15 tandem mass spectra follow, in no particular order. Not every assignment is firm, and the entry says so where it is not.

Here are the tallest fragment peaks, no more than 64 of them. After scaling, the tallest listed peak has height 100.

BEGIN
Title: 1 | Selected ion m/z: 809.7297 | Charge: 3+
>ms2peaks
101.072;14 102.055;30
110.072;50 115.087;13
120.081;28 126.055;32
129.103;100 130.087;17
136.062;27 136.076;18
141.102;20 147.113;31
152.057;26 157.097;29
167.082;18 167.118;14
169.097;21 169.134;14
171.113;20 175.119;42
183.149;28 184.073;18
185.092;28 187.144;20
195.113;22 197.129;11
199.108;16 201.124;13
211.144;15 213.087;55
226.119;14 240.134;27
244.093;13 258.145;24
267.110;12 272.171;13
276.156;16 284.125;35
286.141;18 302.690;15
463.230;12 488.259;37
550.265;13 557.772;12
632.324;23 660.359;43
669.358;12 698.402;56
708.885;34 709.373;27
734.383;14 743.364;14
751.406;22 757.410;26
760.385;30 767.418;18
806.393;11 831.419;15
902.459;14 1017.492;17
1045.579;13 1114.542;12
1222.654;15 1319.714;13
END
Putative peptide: GVEMNAITPPPPSSALS[Phospho]PLGAAGGR (confidence 85%) / something else (confidence 15%)
Molecular formula: C101H168N29O36PS | Order not fixed by the main ion series: G1-V2, M4-T8, P9-S17, P18-L19, G20-G24
What each peak is: 102.055 imm. E | 129.103 a2 | 157.097 b2 | 175.119 y1 | 258.145 a3 | 286.141 b3 | 488.259 y6 | 660.359 y15-H3PO4^2+ | 698.402 y8 | 708.885 y16-H3PO4^2+ | 757.410 y17-H3PO4^2+ | 767.418 y9-H3PO4 | 806.393 y17^2+ | 1222.654 y14-H3PO4 | 1319.714 y15-H3PO4

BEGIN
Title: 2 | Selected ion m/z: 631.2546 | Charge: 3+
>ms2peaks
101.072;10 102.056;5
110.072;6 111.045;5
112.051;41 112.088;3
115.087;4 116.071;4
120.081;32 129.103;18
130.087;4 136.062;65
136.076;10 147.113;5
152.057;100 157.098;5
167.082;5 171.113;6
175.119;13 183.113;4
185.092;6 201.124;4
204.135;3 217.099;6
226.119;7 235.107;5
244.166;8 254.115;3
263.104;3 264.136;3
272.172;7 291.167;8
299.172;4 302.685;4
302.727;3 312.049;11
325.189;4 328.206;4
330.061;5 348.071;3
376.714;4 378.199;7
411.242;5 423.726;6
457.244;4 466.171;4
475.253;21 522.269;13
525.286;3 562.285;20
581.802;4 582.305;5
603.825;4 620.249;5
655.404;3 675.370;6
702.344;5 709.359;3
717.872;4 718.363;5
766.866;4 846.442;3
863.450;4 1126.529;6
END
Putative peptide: LGS[Phospho]SHS[Phospho]NADSTLSPSSGK (confidence 35%) / LGSS[Phospho]HS[Phospho]NADSTLSPSSGK (confidence 35%) / LGS[Phospho]S[Phospho]HSNADSTLSPSSGK (confidence 25%)
The doubt is over which residue is modified.
What each peak is, taking the likeliest candidate: 110.072 imm. H | 129.103 y1-H2O | 130.087 y1-NH3 | 147.113 y1 | 171.113 b2 | 204.135 y2 | 291.167 y3 | 378.199 y4 | 457.244 y5-H2O | 466.171 b9-H3PO4^2+ | 475.253 y5 | 562.285 y6 | 675.370 y7 | 863.450 y9

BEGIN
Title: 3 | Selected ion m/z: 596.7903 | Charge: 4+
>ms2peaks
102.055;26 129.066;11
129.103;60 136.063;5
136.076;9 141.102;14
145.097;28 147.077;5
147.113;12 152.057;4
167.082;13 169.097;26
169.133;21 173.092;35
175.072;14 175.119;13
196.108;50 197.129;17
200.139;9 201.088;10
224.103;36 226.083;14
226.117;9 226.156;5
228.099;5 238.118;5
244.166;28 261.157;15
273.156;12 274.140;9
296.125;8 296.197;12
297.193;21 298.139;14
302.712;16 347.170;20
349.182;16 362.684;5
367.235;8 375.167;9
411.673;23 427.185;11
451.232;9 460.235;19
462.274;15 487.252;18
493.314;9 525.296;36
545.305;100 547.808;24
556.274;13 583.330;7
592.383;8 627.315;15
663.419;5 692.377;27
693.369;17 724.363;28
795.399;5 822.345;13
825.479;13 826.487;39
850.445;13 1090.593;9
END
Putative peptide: TATPAEEAEPAKPVVAPAS[Phospho]PENK (confidence 90%)
Molecular formula: C100H163N26O39P | Order not fixed by the main ion series: T1-A2, P4-A16, P17-S19, P20-E21
What each peak is: 102.055 imm. E | 129.103 y1-H2O | 145.097 a2 | 147.113 y1 | 173.092 b2 | 261.157 y2 | 274.140 b3 | 296.197 int(PVV) | 297.193 int(PAK) | 298.139 int(PAE) | 362.684 y7-H3PO4^2+ | 367.235 int(PVVA) | 411.673 y7^2+ | 427.185 int(PAEE) | 487.252 y4 | 493.314 int(PAKPV) | 556.274 y5-H3PO4 | 592.383 int(PAKPVV) | 627.315 y6-H3PO4 | 724.363 y7-H3PO4 | 795.399 y8-H3PO4 | 822.345 y7 | 1090.593 y11-H3PO4

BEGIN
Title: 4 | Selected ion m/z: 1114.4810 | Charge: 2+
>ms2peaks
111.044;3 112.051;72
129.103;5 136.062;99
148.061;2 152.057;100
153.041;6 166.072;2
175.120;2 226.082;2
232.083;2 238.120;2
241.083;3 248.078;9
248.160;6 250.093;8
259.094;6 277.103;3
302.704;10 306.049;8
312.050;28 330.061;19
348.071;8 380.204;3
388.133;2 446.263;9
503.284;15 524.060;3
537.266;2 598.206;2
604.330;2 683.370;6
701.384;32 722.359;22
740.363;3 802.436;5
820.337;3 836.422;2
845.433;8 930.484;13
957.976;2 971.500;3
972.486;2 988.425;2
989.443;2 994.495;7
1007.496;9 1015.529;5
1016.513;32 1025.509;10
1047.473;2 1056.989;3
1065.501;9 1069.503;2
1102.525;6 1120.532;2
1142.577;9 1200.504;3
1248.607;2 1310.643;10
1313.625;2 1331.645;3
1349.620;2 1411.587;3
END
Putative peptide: T[Phospho]TASPRGS[Phospho]PAPDGATPTGPTTK (confidence 55%) / TTAS[Phospho]PRGS[Phospho]PAPDGATPTGPTTK (confidence 15%) / TT[Phospho]ASPRGS[Phospho]PAPDGATPTGPTTK (confidence 10%) / something else (confidence 20%)
The doubt is over which residue is modified.
What each peak is, taking the likeliest candidate: 129.103 y1-H2O | 248.160 y2 | 446.263 y4 | 503.284 y5 | 604.330 y6 | 683.370 y7-H2O | 701.384 y7 | 802.436 y8 | 820.337 b8-H3PO4 | 845.433 y18-H3PO4^2+ | 930.484 y10 | 988.425 b10-H3PO4 | 1065.501 p-H3PO4^2+ | 1142.577 y12 | 1200.504 b12-H3PO4 | 1310.643 y14

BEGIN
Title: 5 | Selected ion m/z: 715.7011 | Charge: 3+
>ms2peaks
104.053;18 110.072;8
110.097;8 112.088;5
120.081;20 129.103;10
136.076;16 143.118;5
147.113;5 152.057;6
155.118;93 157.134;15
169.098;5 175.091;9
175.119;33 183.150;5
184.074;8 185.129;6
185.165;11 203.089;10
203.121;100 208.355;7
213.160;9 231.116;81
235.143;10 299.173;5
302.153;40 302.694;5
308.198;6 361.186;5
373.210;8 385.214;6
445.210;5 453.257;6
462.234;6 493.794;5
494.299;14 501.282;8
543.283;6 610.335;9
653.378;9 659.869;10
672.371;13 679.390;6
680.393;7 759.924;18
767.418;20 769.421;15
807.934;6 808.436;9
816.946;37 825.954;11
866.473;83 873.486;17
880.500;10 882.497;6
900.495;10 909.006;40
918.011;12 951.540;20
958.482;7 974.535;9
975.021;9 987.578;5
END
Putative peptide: VMALNSIVRQS[Phospho]PPPITGER (confidence 98%)
Molecular formula: C89H154N27O30PS | Order not fixed by the main ion series: V1-M2, L4-S11, P14-I15, G17-E18
What each peak is: 104.053 imm. M | 112.088 imm. R-NH3 | 157.134 int(AL-CO) | 175.119 y1 | 185.129 int(AL) | 185.165 int(IV-CO) | 203.121 a2 | 213.160 int(IV) | 231.116 b2 | 299.173 int(ALN) | 302.153 b3 | 308.198 int(PPI) | 361.186 y3 | 385.214 y7^2+ | 462.234 y4 | 610.335 y11-H3PO4^2+ | 659.869 y12-H3PO4^2+ | 672.371 y6 | 759.924 y14-H3PO4^2+ | 769.421 y7 | 816.946 y15-H3PO4^2+ | 866.473 y8 | 873.486 y16-H3PO4^2+ | 909.006 y17-H3PO4^2+ | 974.535 y18-H3PO4^2+

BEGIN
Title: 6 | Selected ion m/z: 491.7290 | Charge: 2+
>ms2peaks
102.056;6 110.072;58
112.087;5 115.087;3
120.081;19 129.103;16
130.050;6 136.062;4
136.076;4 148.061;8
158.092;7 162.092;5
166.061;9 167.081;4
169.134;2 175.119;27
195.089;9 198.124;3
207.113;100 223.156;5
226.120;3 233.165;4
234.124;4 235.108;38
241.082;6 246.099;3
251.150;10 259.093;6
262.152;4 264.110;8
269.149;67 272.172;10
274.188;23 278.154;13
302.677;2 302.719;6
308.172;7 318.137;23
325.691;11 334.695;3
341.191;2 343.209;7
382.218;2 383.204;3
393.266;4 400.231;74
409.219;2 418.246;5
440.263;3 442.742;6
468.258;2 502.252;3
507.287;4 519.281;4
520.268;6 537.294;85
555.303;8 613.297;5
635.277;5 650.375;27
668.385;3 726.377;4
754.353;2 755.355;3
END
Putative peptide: SFIHGS[Phospho]VR (confidence 99%)
Molecular formula: C40H64N13O14P | Order not fixed by the main ion series: S1-F2, H4-S6
What each peak is: 110.072 imm. H | 112.087 imm. R-NH3 | 120.081 imm. F | 158.092 y1-NH3 | 175.119 y1 | 195.089 int(HG) | 207.113 a2 | 223.156 int(IH-CO) | 234.124 b4-H2O^2+ | 235.108 b2 | 251.150 int(IH) | 269.149 y5-H3PO4^2+ | 274.188 y2 | 308.172 int(IHG) | 318.137 y5^2+ | 325.691 y6-H3PO4^2+ | 343.209 y3-H3PO4 | 400.231 y4-H3PO4 | 442.742 p-H3PO4^2+ | 537.294 y5-H3PO4 | 650.375 y6-H3PO4

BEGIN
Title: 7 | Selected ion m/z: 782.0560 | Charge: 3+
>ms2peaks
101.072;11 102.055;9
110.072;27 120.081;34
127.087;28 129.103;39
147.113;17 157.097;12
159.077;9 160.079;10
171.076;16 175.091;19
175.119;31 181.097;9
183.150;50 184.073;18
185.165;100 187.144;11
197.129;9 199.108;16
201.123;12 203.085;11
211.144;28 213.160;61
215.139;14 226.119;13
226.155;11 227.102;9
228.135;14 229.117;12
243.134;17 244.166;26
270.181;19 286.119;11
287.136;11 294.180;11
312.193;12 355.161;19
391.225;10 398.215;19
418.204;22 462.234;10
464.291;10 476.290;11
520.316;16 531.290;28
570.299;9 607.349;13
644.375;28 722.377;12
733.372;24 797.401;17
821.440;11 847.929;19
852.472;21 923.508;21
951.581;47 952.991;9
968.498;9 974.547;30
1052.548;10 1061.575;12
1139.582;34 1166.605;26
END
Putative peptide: IVEPLTGAGS[Phospho]TVSEAAHLINER (confidence 60%) / IVEPLTGAGST[Phospho]VSEAAHLINER (confidence 35%)
The doubt is over which residue is modified.
What each peak is, taking the likeliest candidate: 102.055 imm. E | 110.072 imm. H | 175.119 y1 | 185.165 a2 | 213.160 b2 | 287.136 y2-NH3 | 294.180 int(PLT-H2O) | 312.193 int(PLT) | 391.225 y6^2+ | 418.204 y3 | 531.290 y4 | 570.299 y10^2+ | 644.375 y5 | 733.372 y14-H3PO4^2+ | 797.401 y16-H3PO4^2+ | 847.929 y17-H3PO4^2+ | 852.472 y7 | 923.508 y8 | 952.991 y19-H3PO4^2+ | 1052.548 y9 | 1139.582 y10

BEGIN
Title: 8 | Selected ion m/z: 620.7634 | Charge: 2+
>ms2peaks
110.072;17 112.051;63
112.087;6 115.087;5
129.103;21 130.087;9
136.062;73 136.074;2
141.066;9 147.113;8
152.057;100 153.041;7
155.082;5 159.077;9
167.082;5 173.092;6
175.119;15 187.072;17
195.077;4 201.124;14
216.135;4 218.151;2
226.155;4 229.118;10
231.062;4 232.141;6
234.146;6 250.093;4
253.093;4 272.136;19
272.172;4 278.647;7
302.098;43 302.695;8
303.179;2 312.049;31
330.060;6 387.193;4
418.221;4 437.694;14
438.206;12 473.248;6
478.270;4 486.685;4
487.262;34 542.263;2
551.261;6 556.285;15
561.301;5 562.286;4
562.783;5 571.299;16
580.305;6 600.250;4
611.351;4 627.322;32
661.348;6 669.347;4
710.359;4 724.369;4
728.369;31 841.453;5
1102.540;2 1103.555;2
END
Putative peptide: ADDLTAS[Phospho]PSAGR (confidence 99%)
Molecular formula: C46H78N15O23P | Order not fixed by the main ion series: A1-D2, L4-S7, P8-S9
What each peak is: 112.087 imm. R-NH3 | 159.077 a2 | 175.119 y1 | 187.072 b2 | 232.141 y2 | 278.647 y6-H3PO4^2+ | 302.098 b3 | 303.179 y3 | 487.262 y5 | 556.285 y6-H3PO4 | 627.322 y7-H3PO4 | 728.369 y8-H3PO4 | 841.453 y9-H3PO4

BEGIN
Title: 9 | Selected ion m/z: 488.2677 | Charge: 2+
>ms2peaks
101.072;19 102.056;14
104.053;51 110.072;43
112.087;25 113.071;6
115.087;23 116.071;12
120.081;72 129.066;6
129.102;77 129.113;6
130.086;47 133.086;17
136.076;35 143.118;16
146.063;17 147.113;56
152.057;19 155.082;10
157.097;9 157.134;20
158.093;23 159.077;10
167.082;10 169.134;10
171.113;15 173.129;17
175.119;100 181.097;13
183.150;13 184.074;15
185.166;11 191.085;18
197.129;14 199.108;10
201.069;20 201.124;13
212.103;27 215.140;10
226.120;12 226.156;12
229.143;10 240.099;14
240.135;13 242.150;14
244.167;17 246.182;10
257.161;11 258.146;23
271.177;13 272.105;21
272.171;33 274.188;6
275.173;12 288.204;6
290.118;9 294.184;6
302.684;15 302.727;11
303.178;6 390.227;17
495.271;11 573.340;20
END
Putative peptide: MSALGAGLQK (confidence 90%)
Molecular formula: C41H74N12O13S | Order not fixed by the main ion series: M1-A3, G5-L8
What each peak is: 101.072 imm. Q | 104.053 imm. M | 129.102 y1-H2O | 130.086 y1-NH3 | 147.113 y1 | 191.085 a2 | 201.069 b2-H2O | 242.150 int(ALG) | 257.161 y2-H2O | 258.146 y2-NH3 | 272.105 b3-H2O | 275.173 y2 | 290.118 b3 | 573.340 y6

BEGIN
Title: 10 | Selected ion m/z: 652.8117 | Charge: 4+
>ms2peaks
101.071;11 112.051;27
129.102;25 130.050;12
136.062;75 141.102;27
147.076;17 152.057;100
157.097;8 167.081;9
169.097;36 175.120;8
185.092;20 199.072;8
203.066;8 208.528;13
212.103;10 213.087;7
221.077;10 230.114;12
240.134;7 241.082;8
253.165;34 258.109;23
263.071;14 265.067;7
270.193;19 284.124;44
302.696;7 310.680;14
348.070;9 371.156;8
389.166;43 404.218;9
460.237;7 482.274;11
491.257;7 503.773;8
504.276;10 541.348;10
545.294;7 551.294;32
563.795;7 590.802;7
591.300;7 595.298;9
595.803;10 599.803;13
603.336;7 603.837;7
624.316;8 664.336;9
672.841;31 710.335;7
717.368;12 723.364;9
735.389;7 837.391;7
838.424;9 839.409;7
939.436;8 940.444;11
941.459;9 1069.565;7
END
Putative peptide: IRPDS[Phospho]PSTTQTPSSTRPVSEKEQ (confidence 75%) / IRPDSPS[Phospho]TTQTPSSTRPVSEKEQ (confidence 5%) / something else (confidence 20%)
The doubt is over which residue is modified.
What each peak is, taking the likeliest candidate: 101.071 imm. Q | 130.050 y1-NH3 | 147.076 y1 | 175.120 b3-H2O^2+ | 253.165 b2-NH3 | 258.109 y2-H2O | 270.193 b2 | 404.218 y3 | 482.274 b4 | 551.294 b5-H3PO4 | 624.316 y11^2+ | 664.336 y12-NH3^2+ | 672.841 y12^2+ | 723.364 y13^2+ | 735.389 b7-H3PO4

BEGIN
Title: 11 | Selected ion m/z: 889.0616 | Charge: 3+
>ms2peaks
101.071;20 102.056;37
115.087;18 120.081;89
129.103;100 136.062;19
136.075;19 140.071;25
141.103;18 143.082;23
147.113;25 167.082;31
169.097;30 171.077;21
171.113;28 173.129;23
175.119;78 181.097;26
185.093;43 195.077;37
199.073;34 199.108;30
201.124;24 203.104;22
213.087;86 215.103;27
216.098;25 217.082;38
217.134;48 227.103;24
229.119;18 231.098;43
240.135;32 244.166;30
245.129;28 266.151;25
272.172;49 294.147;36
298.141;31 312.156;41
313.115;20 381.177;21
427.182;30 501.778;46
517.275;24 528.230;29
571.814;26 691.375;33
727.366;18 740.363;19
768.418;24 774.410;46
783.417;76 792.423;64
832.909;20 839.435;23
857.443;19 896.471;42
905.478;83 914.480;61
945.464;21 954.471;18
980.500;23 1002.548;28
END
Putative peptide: ETVDT[Phospho]NPFPSSAVAS[Phospho]PTTAGRFPR (confidence 55%) / ETVDT[Phospho]NPFPS[Phospho]SAVASPTTAGRFPR (confidence 10%) / ETVDTNPFPSS[Phospho]AVAS[Phospho]PTTAGRFPR (confidence 10%) / ET[Phospho]VDTNPFPSSAVAS[Phospho]PTTAGRFPR (confidence 5%) / something else (confidence 20%)
The doubt is over which residue is modified.
What each peak is, taking the likeliest candidate: 102.056 a1 | 120.081 imm. F | 175.119 y1 | 203.104 a2 | 213.087 b2-H2O | 231.098 b2 | 272.172 y2 | 312.156 b3-H2O | 427.182 b4-H2O | 501.778 y9^2+ | 528.230 b5-H3PO4 | 740.363 y14-H2O^2+ | 792.423 y16-H3PO4^2+ | 914.480 y18-H3PO4^2+ | 954.471 y18-H2O^2+ | 1002.548 y9

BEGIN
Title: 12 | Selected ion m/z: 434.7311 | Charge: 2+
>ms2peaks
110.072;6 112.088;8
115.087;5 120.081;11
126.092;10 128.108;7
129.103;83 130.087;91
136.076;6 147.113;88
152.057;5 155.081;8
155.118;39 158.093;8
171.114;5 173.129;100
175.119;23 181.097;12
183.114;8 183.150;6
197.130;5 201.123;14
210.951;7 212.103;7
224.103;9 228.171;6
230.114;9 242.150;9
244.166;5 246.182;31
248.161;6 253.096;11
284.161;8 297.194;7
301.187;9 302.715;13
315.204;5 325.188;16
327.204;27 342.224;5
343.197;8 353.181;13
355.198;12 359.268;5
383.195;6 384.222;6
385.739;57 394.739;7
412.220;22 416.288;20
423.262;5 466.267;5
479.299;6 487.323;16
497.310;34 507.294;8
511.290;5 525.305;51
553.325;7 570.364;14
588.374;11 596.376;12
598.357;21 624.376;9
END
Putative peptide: S[Phospho]LTAGLVK (confidence 70%) / SLT[Phospho]AGLVK (confidence 30%)
The doubt is over which residue is modified.
What each peak is, taking the likeliest candidate: 129.103 y1-H2O | 130.087 y1-NH3 | 147.113 y1 | 171.114 int(GL) | 183.114 b2-H3PO4 | 212.103 int(TAG-H2O) | 228.171 y2-H2O | 230.114 int(TAG) | 242.150 int(AGL) | 244.166 y5^2+ | 246.182 y2 | 253.096 a2 | 284.161 b3-H3PO4 | 342.224 y7-H2O^2+ | 343.197 int(LTAG) | 355.198 b4-H3PO4 | 359.268 y3 | 385.739 p-H3PO4^2+ | 412.220 b5-H3PO4 | 416.288 y4 | 487.323 y5 | 525.305 b6-H3PO4 | 570.364 y6-H2O | 588.374 y6 | 624.376 b7-H3PO4

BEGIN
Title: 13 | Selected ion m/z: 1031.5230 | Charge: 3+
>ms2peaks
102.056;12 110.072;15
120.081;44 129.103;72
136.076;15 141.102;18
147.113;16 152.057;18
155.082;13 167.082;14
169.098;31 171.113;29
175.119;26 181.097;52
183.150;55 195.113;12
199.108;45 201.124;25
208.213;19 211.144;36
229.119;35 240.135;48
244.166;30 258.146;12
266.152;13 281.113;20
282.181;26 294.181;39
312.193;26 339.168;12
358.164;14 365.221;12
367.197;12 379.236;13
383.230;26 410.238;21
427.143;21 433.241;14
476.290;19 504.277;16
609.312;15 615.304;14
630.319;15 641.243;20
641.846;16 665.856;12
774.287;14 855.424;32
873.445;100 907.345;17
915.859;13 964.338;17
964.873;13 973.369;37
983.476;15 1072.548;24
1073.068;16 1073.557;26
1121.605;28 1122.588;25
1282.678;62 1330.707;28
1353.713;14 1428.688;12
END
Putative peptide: KEATEAGVS[Phospho]PPPALPTLAPIAQPNSAATNAK (confidence 90%)
Molecular formula: C132H219N36O47P | Order not fixed by the main ion series: K1-E2, A3-A6, G7-L14, P15-L17, P19-I20, A21-Q22, P23-A26, T28-A30
What each peak is: 102.056 imm. E | 129.103 y1-H2O | 147.113 y1 | 201.124 y2-NH3 | 240.135 b2-H2O | 258.146 b2 | 266.152 int(PPA) | 282.181 int(PAL) | 294.181 int(LPT-H2O) | 312.193 int(LPT) | 379.236 int(PPAL) | 383.230 int(ALPT) | 410.238 int(PIAQ) | 433.241 y4 | 476.290 int(PPPAL) | 504.277 y5 | 609.312 b13-H3PO4^2+ | 630.319 b6 | 641.846 y13^2+ | 665.856 b14-H3PO4^2+ | 855.424 b9-H3PO4 | 873.445 y9 | 1072.548 y11 | 1073.557 y11 isotope | 1282.678 y13 | 1330.707 b14-H3PO4 | 1353.713 y14 | 1428.688 b14

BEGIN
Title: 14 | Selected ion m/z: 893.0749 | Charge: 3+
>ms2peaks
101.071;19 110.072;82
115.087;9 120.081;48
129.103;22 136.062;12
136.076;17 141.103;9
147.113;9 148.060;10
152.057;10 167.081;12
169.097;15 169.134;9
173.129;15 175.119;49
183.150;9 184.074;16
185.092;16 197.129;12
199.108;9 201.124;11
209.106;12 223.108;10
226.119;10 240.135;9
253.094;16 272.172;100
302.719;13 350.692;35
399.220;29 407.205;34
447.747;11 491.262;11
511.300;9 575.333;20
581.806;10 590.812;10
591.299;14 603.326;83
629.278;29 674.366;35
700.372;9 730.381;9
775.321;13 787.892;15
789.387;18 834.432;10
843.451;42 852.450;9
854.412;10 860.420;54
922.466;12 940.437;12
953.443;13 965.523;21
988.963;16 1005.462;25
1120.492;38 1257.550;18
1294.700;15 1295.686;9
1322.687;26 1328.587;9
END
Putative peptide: SYRPVPPPAQSAAHDTDDYGIS[Phospho]PR (confidence 99%)
Molecular formula: C113H170N33O41P | Order not fixed by the main ion series: S1-R3, P4-V5, Q10-S11, T16-D18, Y19-S22
What each peak is: 101.071 imm. Q | 110.072 imm. H | 136.076 imm. Y | 141.103 int(PA-CO) | 169.097 int(PA) | 169.134 int(PV-CO) | 175.119 y1 | 197.129 int(PV) | 209.106 int(AH) | 223.108 a2 | 253.094 int(HD) | 272.172 y2 | 350.692 b6^2+ | 399.220 b7^2+ | 407.205 b3 | 447.747 b8^2+ | 491.262 int(PPPAQ) | 511.300 y5-H3PO4 | 575.333 a5 | 581.806 b11-H2O^2+ | 590.812 b11^2+ | 603.326 b5 | 629.278 y11-H3PO4^2+ | 674.366 y6-H3PO4 | 730.381 b14^2+ | 787.892 b15^2+ | 789.387 y7-H3PO4 | 860.420 p-H3PO4^3+ | 940.437 y18-H3PO4^2+ | 953.443 b18^2+ | 965.523 b9 | 988.963 y19-H3PO4^2+ | 1005.462 y9-H3PO4 | 1120.492 y10-H3PO4 | 1257.550 y11-H3PO4 | 1294.700 a13 | 1322.687 b13 | 1328.587 y12-H3PO4

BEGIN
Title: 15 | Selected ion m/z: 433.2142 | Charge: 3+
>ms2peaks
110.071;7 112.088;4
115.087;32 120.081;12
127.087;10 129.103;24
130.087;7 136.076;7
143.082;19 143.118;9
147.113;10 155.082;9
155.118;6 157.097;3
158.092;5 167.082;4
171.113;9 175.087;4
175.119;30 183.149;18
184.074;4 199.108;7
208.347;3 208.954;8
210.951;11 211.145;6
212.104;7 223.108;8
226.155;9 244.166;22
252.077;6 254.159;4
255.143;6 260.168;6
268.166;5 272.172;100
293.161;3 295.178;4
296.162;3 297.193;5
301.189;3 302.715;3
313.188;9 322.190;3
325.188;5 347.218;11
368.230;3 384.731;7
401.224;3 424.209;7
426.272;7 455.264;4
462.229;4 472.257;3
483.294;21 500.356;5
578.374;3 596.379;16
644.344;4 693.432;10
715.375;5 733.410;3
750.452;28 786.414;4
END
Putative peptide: AAAAS[Phospho]IFAKDPR (confidence 90%)
Molecular formula: C54H89N16O19P | Order not fixed by the main ion series: A3-I6, F7-D10
What each peak is: 112.088 imm. R-NH3 | 115.087 a2 | 120.081 imm. F | 143.082 b2 | 158.092 y1-NH3 | 175.119 y1 | 254.159 y2-H2O | 255.143 y2-NH3 | 272.172 y2 | 715.375 y6-H2O | 733.410 y6

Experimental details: Species: Neurospora crassa. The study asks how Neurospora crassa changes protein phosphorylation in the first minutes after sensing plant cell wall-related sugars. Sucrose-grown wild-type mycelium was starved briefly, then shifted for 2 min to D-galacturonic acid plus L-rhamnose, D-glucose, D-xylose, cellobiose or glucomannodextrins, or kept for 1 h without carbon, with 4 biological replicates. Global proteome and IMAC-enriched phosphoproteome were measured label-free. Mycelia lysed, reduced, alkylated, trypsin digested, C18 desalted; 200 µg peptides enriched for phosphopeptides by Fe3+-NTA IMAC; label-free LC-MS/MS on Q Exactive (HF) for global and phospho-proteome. The peptides come from proteins digested with trypsin.